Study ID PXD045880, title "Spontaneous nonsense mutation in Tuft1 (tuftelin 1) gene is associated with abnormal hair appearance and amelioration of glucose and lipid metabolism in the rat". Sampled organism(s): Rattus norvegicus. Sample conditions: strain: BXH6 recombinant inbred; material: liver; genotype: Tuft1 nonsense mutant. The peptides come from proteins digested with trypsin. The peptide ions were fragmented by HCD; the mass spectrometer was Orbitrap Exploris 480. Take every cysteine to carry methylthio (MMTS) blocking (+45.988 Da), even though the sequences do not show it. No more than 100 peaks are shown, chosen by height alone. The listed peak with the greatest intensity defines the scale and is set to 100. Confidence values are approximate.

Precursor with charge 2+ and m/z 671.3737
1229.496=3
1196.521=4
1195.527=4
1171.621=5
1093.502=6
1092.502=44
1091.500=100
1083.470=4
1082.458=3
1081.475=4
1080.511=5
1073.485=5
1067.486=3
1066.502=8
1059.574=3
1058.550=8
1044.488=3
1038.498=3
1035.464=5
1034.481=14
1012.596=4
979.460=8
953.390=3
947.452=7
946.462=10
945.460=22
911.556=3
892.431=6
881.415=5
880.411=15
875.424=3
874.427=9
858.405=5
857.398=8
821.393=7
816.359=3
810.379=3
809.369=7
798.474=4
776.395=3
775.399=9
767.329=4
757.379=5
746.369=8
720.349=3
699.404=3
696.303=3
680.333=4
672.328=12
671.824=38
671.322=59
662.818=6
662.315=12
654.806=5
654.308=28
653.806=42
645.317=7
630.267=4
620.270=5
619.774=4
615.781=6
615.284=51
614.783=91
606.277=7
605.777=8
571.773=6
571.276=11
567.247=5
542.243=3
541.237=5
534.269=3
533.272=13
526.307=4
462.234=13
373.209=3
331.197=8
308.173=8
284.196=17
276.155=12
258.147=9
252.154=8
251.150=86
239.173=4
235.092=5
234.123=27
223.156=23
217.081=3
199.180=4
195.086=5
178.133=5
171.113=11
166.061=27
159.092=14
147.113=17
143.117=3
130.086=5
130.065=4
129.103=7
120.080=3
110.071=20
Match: VALIAQTGEQPSK (99%)
Precursor error: +2.1 ppm; Share of listed intensity explained: 14%; Bonds covered: 8 of 12; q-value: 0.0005; From protein: Protein 4.2 (Epb42, A6HPL9); Position in protein: 59-71
Annotated peaks: 129.103 y1-H2O; 130.086 y1-NH3; 143.117 a2; 147.113 y1; 171.113 b2; 284.196 b3; 331.197 y3; 571.276 y5-NH3; 645.317 y6; 746.369 y7; 857.398 y8-NH3; 858.405 y8-NH3 isotope; 874.427 y8; 875.424 y8 isotope; 945.460 y9; 946.462 y9 isotope; 1058.550 y10; 1171.621 y11
Probably mixed in: LHGSGDLEAWEK, 2+, precursor 671.33. Ions: 251.150 b2; 276.155 y2; 308.173 b3; 462.234 y3; 533.272 y4; 567.247 b6; 662.315 y5; 680.333 b7; 775.399 y6; 880.411 b9; 947.452 y8; 1034.481 y9; 1091.500 y10